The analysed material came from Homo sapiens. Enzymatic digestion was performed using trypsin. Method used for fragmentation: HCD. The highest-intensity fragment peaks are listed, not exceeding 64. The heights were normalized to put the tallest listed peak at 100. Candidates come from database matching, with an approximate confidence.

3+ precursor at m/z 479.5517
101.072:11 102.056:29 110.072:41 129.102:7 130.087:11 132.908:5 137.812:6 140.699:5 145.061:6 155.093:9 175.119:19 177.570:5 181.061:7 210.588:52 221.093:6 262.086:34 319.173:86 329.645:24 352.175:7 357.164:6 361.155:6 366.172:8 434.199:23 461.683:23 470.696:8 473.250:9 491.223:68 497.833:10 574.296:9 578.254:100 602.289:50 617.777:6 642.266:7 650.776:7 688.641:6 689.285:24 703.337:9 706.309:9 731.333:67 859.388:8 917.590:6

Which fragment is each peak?
175.119 [y1 +R]; 319.173 [y3 +GS]; 434.199 [y4 +D]; 491.223 [y5 +G]; 578.254 [y6 +S]; 706.309 [y7 +Q]; 617.777 [y11^2+]; 473.250 [b4]; 602.289 [b5 +E]; 731.333 [b6 +E]; 366.172 [b6^2+]; 859.388 [b7 +Q]; 689.285 [y7-17]; 357.164 [b6-18^2+]; 574.296 [a5]; 703.337 [a6]; 145.061 [internal SG]; 101.072 [imm. Q]; 102.056 [imm. E]

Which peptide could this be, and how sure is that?
TTRNEEQSGDGSR
Confidence: confident

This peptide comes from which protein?
Filaggrin (FLG, P20930), residues 2840 to 2852.